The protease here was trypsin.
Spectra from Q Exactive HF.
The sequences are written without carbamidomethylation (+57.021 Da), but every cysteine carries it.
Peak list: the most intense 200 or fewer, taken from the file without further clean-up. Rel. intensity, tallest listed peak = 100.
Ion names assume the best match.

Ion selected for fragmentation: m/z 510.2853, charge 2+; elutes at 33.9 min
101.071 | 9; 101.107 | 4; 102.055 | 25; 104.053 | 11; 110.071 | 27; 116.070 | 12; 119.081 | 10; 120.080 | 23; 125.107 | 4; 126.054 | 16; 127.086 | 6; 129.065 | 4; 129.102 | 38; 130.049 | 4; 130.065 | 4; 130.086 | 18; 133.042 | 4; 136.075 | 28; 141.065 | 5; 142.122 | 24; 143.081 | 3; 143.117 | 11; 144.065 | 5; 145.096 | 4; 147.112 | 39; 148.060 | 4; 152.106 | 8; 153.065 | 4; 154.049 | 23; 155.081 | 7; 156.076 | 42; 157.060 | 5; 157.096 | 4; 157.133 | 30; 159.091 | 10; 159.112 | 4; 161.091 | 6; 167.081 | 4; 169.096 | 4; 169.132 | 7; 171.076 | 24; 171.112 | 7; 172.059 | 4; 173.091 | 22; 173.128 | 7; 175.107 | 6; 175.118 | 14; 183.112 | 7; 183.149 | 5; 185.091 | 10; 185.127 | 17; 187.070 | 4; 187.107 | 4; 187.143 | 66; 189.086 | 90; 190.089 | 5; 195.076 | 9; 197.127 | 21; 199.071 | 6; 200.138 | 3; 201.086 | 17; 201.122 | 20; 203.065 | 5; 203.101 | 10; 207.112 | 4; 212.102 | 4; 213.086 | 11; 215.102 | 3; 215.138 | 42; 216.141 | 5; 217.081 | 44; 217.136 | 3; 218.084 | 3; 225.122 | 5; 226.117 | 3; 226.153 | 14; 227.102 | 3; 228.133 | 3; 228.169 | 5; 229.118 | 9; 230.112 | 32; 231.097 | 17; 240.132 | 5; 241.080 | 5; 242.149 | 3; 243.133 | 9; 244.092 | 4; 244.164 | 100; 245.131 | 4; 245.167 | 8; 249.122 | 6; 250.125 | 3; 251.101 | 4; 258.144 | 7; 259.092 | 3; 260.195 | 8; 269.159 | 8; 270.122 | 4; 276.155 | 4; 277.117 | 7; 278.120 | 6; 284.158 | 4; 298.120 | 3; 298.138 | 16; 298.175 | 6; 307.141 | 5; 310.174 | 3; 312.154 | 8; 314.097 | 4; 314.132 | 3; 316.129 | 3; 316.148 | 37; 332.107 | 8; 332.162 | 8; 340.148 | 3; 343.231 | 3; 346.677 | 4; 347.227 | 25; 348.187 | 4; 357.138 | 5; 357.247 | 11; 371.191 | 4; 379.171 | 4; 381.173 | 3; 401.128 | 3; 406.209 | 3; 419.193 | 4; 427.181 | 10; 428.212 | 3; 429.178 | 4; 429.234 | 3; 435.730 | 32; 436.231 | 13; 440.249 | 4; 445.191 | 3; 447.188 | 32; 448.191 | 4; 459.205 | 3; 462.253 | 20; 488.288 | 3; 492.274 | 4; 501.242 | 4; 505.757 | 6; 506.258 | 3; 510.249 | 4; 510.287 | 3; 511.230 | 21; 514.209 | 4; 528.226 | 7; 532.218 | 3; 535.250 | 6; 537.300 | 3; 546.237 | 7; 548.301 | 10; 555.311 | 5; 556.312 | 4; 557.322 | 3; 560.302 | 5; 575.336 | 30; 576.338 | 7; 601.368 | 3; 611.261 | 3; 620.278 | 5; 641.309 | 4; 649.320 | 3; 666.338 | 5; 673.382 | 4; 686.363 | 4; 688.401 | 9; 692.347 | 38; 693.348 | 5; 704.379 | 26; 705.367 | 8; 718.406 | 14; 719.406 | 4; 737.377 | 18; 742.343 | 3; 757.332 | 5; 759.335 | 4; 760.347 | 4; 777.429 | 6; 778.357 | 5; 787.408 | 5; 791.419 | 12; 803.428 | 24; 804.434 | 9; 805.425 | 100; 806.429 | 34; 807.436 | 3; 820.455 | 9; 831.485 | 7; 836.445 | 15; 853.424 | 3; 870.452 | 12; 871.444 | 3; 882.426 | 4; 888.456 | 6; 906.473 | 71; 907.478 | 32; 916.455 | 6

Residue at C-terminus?
Lysine (K)

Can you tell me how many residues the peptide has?
9 residues in total.

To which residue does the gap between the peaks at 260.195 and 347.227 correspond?
Observed difference: 87.032. Matching residue: serine (S). Residue mass: 87.032.

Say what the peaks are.
| m/z | ion |
|---|---|
| 147.112 | y1 +K |
| 260.195 | y2 +L |
| 347.227 | y3 +S |
| 462.253 | y4 +D |
| 575.336 | y5 +L |
| 704.379 | y6 +E |
| 805.425 | y7 +T |
| 906.473 | y8 +T |
| 215.138 | b2 +IT |
| 129.102 | y1-H2O |
| 130.086 | y1-NH3 |
| 686.363 | y6-H2O |
| 787.408 | y7-H2O |
| 888.456 | y8-H2O |
| 197.127 | b2-H2O |
| 298.175 | b3-H2O |
| 187.143 | a2 |
| 298.138 | LDS-H2O internal |
| 316.148 | LDS internal |
| 429.234 | LDSL internal |
| 445.191 | ELDS internal |
| 459.205 | TELD internal |
| 101.107 | immonium K |
| 102.055 | immonium E |
| 216.141 | b2 iso1 |
| 576.338 | y5 iso1 |
| 806.429 | y7 iso1 |
| 807.436 | y7 iso2 |
| 907.478 | y8 iso1 |

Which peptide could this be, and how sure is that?
ITTELDSLK (confidence 99%)